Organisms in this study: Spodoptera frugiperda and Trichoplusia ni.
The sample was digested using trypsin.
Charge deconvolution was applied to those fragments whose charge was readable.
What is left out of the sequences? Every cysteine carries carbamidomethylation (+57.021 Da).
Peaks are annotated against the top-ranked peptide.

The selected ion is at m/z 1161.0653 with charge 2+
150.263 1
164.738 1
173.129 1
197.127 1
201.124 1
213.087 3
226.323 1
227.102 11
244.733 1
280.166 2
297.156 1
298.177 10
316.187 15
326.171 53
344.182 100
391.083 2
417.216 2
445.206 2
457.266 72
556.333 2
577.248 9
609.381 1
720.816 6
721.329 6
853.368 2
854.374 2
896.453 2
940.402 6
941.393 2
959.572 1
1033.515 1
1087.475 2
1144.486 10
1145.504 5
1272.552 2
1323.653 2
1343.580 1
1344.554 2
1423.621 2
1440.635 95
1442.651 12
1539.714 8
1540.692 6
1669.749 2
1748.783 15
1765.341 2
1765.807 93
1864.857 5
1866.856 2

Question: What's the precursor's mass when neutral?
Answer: Using (m/z − 1.00728) × 2, the mass is 2320.116 Da.

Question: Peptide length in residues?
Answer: 20 residues long.

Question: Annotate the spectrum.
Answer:
b3	344.18
y12	1440.64
y15	1765.81
b4	457.27
b3-H2O	326.17
y15-NH3	1748.78
a3	316.19
int PE	227.10
y9	1144.49
y4	577.25
y13	1539.71
y7	940.40
y12++	720.82
y16	1864.86
b2-H2O	213.09
y8	1087.48
y12-NH3	1423.62
y10	1272.55
b5	556.33
y6	853.37
y11	1343.58
int PAQ	297.16
int SI-CO	173.13
int SI	201.12
int VP	197.13

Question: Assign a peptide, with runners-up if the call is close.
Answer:
- [Acetyl]-TSILVPEVPAQGFSFENCQR, 0.99